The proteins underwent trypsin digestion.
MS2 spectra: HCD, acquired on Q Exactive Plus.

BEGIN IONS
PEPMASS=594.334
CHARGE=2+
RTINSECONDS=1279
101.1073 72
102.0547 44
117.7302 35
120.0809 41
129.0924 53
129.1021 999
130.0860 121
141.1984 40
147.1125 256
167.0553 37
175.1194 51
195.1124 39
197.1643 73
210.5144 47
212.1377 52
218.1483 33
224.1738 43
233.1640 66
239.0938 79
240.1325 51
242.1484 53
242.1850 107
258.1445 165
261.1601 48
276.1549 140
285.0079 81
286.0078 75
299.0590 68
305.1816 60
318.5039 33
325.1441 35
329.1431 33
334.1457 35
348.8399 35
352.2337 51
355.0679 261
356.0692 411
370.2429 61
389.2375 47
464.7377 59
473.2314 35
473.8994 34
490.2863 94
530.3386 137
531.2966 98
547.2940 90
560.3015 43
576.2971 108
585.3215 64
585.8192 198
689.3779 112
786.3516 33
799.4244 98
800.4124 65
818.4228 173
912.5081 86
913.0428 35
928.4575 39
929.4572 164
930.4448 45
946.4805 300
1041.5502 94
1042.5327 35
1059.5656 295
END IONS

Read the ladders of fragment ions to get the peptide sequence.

The precursor ion (m/z 594.334, charge 2+) has a neutral mass of 1186.653 Da.

From a start of water plus a proton (19.018), the y ions read from the C-terminal end:
y1 147.1125: +128.0947 = K
y2 276.1549: +129.0424 = E
y3 389.2375: +113.0826 = L/I
y4 490.2863: +101.0488 = T
y6 689.3779: +199.0916 = possibly A + Q
y7 818.4228: +129.0449 = E
y8 946.4805: +128.0577 = Q
y9 1059.5656: +113.0851 = L/I
Delta mass, final y ion to intact peptide (MH+): 128.10 = K

b series, N-terminal residue first, counted from a proton (1.007):
b2 242.1850: +241.1777 = possibly K + L/I
b3 370.2429: +128.0579 = Q
b? 799.4244: +429.1815 = an unassigned stretch
b? 912.5081: +113.0837 = L/I
b? 1041.5502: +129.0421 = E
Remainder from the last b ion to MH+ minus water: 128.10 = K

Combined: KLQE[199.0916 Da]TLEK. These steps give only the mass of each gap. L is written for L/I.

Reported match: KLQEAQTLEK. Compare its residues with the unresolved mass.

199.0916: AQ, 199.096 by calculation
The peptide's calculated mass is 1186.656 Da.

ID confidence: 0.99
Peak assignments:
129.1021 → y1-H2O+
946.4805 → y8+
1059.5656 → y9+
147.1125 → y1+
585.8192 → prec-NH3++
818.4228 → y7+
258.1445 → y2-H2O+
929.4572 → y8-NH3+
276.1549 → y2+
130.0860 → y1-NH3+
689.3779 → y6+
242.1850 → b2+
799.4244 → b7+
490.2863 → y4+
1041.5502 → b9+
912.5081 → b8+
101.1073 → a1+
800.4124 → y7-H2O+
585.3215 → prec-H2O++
370.2429 → b3+
464.7377 → y8-H2O++
242.1484 → int(LQ)
352.2337 → b3-H2O+
389.2375 → y3+
102.0547 → imm. E
224.1738 → b2-H2O+
928.4575 → y8-H2O+
1042.5327 → y9-NH3+
329.1431 → int(QEA)